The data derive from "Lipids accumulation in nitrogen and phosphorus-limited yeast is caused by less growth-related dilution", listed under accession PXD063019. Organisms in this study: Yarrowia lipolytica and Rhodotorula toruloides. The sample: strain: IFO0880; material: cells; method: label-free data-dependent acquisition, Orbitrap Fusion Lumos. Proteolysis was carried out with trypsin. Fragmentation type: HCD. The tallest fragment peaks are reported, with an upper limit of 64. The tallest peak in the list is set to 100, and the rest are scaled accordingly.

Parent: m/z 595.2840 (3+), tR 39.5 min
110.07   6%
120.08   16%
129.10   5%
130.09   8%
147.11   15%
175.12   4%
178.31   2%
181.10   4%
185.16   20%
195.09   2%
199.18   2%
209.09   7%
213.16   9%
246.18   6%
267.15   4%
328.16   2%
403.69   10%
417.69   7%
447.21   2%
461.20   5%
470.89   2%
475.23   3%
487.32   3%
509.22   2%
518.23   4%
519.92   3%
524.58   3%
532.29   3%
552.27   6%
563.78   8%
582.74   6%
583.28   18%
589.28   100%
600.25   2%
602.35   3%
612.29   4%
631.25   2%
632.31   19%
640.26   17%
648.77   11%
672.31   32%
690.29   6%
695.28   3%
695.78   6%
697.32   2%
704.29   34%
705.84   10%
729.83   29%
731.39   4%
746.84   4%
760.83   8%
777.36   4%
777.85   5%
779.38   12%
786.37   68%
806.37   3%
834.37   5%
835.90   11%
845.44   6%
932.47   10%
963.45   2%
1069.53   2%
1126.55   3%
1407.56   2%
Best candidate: EPFFHGHSNEDQLVK - very high, 99%
Chemical formula: C80H114N22O25
Monoisotopic mass: 1782.8325 Da
Intensity explained: 60%
Cleavages seen: 13 of 14
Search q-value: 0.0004
Precursor neutral mass: 1782.830 Da
Order not shown by the fragments: Q12-L13
Fragment assignments: imm. H at 110.07, imm. F at 120.08, y1-H2O at 129.10, y1-NH3 at 130.09, y1 at 147.11, internal-LV-CO at 185.16, internal-HG at 195.09, b2-H2O at 209.09, internal-LV at 213.16, y2 at 246.18, b7-H2O 2+ at 417.69, b8-H2O 2+ at 461.20, y12 3+ at 470.89, y4 at 487.32, b9-H2O 2+ at 518.23, y13 3+ at 519.92, y14 3+ at 552.27, y10 2+ at 563.78, b10-H2O 2+ at 582.74, precursor-H2O 3+ at 589.28, y5 at 602.35, y11 2+ at 632.31, b11-H2O 2+ at 640.26, b12-H2O 2+ at 704.29, y12 2+ at 705.84, y6 at 731.39, b13-H2O 2+ at 760.83, y13 2+ at 779.38, b7-H2O at 834.37, y7 at 845.44, y8 at 932.47, y9 at 1069.53, y10 at 1126.55, b12-H2O at 1407.56